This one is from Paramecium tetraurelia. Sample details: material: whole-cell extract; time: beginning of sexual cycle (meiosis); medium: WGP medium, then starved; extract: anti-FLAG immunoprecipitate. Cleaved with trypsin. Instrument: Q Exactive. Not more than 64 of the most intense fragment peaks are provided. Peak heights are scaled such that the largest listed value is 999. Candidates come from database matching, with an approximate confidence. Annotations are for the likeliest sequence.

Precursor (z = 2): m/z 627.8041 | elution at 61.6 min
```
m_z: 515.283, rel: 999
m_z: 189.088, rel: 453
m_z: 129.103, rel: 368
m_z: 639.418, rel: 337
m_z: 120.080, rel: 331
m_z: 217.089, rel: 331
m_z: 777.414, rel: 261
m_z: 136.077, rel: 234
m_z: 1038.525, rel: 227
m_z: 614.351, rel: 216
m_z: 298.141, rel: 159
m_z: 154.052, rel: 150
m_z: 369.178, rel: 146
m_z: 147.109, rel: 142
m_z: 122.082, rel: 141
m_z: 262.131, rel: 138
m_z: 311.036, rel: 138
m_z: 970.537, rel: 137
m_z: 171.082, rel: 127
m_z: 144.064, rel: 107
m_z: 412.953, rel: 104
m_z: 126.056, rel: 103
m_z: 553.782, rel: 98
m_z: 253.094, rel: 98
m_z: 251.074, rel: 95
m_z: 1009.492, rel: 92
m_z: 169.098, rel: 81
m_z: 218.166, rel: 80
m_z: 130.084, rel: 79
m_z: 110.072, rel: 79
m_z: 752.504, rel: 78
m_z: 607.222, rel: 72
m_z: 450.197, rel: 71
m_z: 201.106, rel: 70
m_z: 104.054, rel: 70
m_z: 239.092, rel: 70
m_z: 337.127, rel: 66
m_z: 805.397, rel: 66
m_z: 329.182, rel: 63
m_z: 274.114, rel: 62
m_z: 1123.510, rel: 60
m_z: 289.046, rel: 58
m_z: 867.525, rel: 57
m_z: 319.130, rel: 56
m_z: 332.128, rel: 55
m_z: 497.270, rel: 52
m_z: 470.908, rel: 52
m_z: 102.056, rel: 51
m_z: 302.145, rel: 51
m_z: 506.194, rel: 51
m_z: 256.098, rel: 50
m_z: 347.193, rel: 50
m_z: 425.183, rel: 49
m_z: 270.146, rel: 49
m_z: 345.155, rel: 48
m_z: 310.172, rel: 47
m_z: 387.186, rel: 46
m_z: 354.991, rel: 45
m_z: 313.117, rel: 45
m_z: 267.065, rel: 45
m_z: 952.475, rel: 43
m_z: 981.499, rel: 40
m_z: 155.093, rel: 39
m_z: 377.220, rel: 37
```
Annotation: imm(E) (102.06) | imm(F) (120.08) | y1-H2O (129.10) | y1-NH3 (130.08) | imm(Y) (136.08) | a2 (189.09) | PAE internal (298.14) | b4-H2O (313.12) | y3-H2O (329.18) | y3 (347.19) | PAEA internal (369.18) | GGFY internal (425.18) | y5-H2O (497.27) | y5 (515.28) | y6 (614.35) | y7 (777.41) | y9 (981.50) | y10 (1038.53)
Call: SEGGFYVPAEAK
Assignment confidence: 99%
Not ruled out: -
Elemental formula: C57H83N13O19 | Calculated monoisotopic mass: 1253.5928 Da | Precursor mass error: +0.7 ppm | Matched intensity: 48% | Observed mass: 1253.594 Da | Stretches of unproven order: S1-E2, G4-F5, P8-A9, E10-K12